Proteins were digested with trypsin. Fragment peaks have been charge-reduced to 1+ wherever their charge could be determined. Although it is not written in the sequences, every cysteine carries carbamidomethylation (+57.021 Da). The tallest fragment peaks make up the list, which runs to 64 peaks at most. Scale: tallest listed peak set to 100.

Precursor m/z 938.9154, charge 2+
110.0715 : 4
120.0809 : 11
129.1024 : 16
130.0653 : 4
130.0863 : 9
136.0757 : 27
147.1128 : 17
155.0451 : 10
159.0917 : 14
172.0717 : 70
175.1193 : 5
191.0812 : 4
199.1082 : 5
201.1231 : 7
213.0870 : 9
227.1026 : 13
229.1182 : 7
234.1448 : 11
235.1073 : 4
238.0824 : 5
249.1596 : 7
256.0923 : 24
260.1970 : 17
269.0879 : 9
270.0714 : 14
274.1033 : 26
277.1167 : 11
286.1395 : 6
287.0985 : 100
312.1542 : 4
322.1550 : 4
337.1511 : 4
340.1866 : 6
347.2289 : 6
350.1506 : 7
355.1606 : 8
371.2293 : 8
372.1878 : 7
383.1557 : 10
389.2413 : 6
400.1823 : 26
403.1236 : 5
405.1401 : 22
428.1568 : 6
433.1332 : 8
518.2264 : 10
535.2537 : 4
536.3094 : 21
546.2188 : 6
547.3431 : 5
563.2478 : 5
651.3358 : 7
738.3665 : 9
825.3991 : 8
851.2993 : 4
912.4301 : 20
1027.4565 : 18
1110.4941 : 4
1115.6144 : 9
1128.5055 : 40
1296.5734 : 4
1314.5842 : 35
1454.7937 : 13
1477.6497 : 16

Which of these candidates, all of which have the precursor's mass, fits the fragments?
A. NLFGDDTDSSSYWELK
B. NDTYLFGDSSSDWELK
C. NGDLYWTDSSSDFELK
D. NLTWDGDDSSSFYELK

Candidate C: NGDLYWTDSSSDFELK.

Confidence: high
Annotation: 147.1128 y1 +K, 260.1970 y2 +L, 389.2413 y3 +E, 536.3094 y4 +F, 651.3358 y5 +D, 738.3665 y6 +S, 825.3991 y7 +S, 912.4301 y8 +S, 1027.4565 y9 +D, 1128.5055 y10 +T, 1314.5842 y11 +W, 1477.6497 y12 +Y, 172.0717 b2 +NG, 287.0985 b3 +D, 400.1823 b4 +L, 563.2478 b5 +Y, 129.1024 y1-H2O, 130.0863 y1-NH3, 371.2293 y3-H2O, 1110.4941 y10-H2O, 1296.5734 y11-H2O, 155.0451 b2-NH3, 269.0879 b3-H2O, 270.0714 b3-NH3, 383.1557 b4-NH3, 546.2188 b5-NH3, 372.1878 a4, 535.2537 a5, 201.1231 internal DL-CO, 229.1182 internal DL, 277.1167 internal FE, 286.1395 internal GDL, 322.1550 internal YW-CO, 350.1506 internal YW, 120.0809 imm(F), 136.0757 imm(Y), 159.0917 imm(W)